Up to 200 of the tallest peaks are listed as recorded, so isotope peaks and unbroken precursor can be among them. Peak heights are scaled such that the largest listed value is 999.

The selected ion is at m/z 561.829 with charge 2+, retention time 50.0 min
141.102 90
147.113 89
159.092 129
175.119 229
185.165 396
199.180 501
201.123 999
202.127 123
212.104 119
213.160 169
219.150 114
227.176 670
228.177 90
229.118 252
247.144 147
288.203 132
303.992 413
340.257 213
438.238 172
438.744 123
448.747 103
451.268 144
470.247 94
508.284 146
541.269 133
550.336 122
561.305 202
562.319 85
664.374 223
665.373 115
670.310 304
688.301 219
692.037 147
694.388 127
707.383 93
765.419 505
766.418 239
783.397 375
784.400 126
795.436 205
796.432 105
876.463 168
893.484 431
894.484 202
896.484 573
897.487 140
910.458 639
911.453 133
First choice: ILLLEAGHEK
Est. probability: 0.99
PTMs: none
Matched intensity: 29%
Bonds covered: 5 of 9
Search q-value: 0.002
Protein match: Ubiquinone biosynthesis monooxygenase COQ6, mitochondrial (coq6, F1RAX8)
Protein positions: 80-89
Protein's organism: Danio rerio
Order taken from the database: A6-E9
Assignments: 147.113 [y1]; 199.180 [a2]; 227.176 [b2]; 228.177 [b2 M+1]; 340.257 [b3]; 448.747 [y8++]; 541.269 [y5]; 670.310 [y6]; 783.397 [y7]; 784.400 [y7 M+1]; 896.484 [y8]; 897.487 [y8 M+1]

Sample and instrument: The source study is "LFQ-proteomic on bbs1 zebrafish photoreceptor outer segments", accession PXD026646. The material is from Danio rerio. Sample conditions: material: photoreceptor outer segments (retina); genotype: bbs1 knockout; time: adult, 5 months; extract: sucrose gradient enriched outer segments. Digestion of the proteins employed trypsin. Instrument used: Q Exactive HF. Fragmentation used: HCD.